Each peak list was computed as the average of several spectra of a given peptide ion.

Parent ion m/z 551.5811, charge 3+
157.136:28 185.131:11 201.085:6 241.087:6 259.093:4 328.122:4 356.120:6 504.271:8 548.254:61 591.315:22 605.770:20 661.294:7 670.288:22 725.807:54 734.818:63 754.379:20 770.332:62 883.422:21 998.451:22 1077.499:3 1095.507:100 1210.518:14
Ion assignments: y(9) 1095.507; y(12) 2+ 734.818; b(7) 770.332; y(9) 2+ 548.254; y(12)-H2O 2+ 725.807; a(2) 157.136; y(5) 591.315; y(8) 998.451; y(11) 2+ 670.288; y(7) 883.422; y(6) 754.379; y(10) 2+ 605.770; y(10) 1210.518; b(2) 185.131; y(4) 504.271; y(11)-H2O 2+ 661.294; internal AE 201.085; internal EE-H2O 241.087; internal DPD 328.122; internal EE 259.093; y(9)-H2O 1077.499
Rank 1: LAEEDPDEYSNKDK
Confidence: 99%
Chemical formula: C69H105N17O30 | Intensity explained: 99% | Cleavages seen: 9 of 13 | Stretches of unproven order: L1-A2, N11-K14

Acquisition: The sample is from Zea mays. MS2 fragmentation method: CID.